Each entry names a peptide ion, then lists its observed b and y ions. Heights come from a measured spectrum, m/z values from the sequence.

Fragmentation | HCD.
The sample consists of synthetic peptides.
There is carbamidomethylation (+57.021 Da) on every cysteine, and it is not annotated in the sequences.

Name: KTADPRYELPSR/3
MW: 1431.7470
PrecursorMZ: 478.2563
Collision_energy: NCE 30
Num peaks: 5
175.119 1 y1
416.214 14 b4
509.277 100 y8^2+
602.309 1 y10^2+
652.833 6 y11^2+

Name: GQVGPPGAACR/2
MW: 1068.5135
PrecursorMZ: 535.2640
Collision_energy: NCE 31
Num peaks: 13
175.119 5 y1
186.087 88 b2
285.156 12 b3
316.153 11 y6^2+
342.177 6 b4
364.679 87 y7^2+
393.190 9 y8^2+
442.724 3 y9^2+
534.245 9 y5
631.298 41 y6
728.351 62 y7
785.372 100 y8
884.441 37 y9

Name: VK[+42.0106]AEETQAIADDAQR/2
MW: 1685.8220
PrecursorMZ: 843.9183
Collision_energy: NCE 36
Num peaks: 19
175.119 25 y1
270.181 100 b2
303.178 6 y2
341.218 44 b3
374.215 75 y3
470.261 10 b4
489.242 68 y4
599.304 3 b5
604.269 18 y5
675.306 62 y6
788.390 38 y7
828.410 1 b7
859.427 52 y8
899.447 3 b8
987.485 28 y9
1088.533 54 y10
1217.576 37 y11
1346.618 33 y12
1417.655 75 y13

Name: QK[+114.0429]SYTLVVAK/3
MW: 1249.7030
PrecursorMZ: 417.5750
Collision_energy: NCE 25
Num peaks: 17
147.113 29 y1
159.113 5 y3^2+
208.647 9 y4^2+
218.150 43 y2
265.189 9 y5^2+
311.153 15 b4^2+
315.713 4 y6^2+
317.218 56 y3
361.677 4 b5^2+
416.287 100 y4
458.236 12 b3
529.371 54 y5
621.299 37 b4
630.419 24 y6
722.347 20 b5
835.431 18 b6
934.499 4 b7

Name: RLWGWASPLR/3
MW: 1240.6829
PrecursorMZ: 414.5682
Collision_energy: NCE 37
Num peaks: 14
175.119 84 y1
193.132 42 y3^2+
236.648 4 y4^2+
270.192 20 b2
288.203 34 y2
385.256 93 y3
456.272 29 b3
472.288 87 y4
513.293 100 b4
543.325 81 y5
699.373 29 b5
729.404 2 y6
770.410 9 b6
786.426 2 y7

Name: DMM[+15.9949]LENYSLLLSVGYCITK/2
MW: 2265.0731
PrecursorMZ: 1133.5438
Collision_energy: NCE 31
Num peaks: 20
147.113 4 y1
247.075 7 b2
248.160 22 y2
361.245 15 y3
394.110 81 b3
507.194 24 b4
521.275 26 y4
636.237 23 b5
684.339 8 y5
741.360 100 y6
750.280 6 b6
840.428 29 y7
913.343 36 b7
927.460 96 y8
1000.375 6 b8
1040.544 53 y9
1153.629 46 y10
1266.713 18 y11
1353.745 33 y12
1516.808 6 y13

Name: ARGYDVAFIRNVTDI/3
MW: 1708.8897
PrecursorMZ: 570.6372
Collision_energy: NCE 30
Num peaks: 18
132.102 21 y1
247.129 28 y2
331.666 2 b6^2+
348.177 4 y3
367.185 2 b7^2+
563.257 24 b5
575.312 8 b10^2+
632.333 16 b11^2+
662.326 20 b6
681.867 21 b12^2+
717.389 7 y6
732.391 41 b13^2+
733.363 26 b7
789.905 100 b14^2+
830.473 7 y7
880.431 7 b8
977.541 10 y8
1048.579 2 y9

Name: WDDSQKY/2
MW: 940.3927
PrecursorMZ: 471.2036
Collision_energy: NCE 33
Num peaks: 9
182.081 56 y1
302.114 15 b2
310.176 100 y2
417.140 5 b3
438.235 8 y3
504.173 15 b4
525.267 28 y4
640.294 36 y5
755.321 59 y6

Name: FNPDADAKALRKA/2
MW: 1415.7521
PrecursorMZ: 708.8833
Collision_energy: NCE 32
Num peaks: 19
218.150 2 y2
262.119 16 b2
374.251 3 y3
379.256 2 y7^2+
436.769 1 y8^2+
472.288 12 y9^2+
487.335 4 y4
529.801 7 y10^2+
558.372 11 y5
578.328 100 y11^2+
635.349 11 y12^2+
660.262 2 b6
664.359 1 b12^2+
686.467 7 y6
757.504 11 y7
872.531 8 y8
943.568 10 y9
1058.595 6 y10
1155.648 30 y11

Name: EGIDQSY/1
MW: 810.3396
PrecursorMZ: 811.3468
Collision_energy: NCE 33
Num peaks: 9
182.081 53 y1
187.071 44 b2
269.113 34 y2
300.155 21 b3
397.172 100 y3
415.182 31 b4
512.199 6 y4
543.241 10 b5
630.273 7 b6

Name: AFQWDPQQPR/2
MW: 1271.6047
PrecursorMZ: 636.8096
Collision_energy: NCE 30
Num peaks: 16
175.119 2 y1
219.113 14 b2
272.172 21 y2
313.174 8 y5^2+
347.171 16 b3
370.688 1 y6^2+
400.230 5 y3
527.757 2 y8^2+
528.289 2 y4
533.251 3 b4
625.342 100 y5
648.278 3 b5
740.369 26 y6
926.448 43 y7
1001.448 1 b8
1054.506 10 y8